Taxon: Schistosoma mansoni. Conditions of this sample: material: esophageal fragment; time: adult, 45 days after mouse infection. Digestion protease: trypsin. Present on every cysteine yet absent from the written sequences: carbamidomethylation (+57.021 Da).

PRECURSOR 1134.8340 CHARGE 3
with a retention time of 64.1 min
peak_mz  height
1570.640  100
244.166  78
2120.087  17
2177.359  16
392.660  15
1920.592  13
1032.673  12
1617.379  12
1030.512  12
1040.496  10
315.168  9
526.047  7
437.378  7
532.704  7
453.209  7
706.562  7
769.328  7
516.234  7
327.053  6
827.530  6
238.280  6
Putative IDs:
#1 NSLSNTENSNDAIDWDDMVNHPAFGADIDPK	toss-up
Ion assignments: 244.17: y2 | 315.17: b3 | 516.23: b5 | 1030.51: y10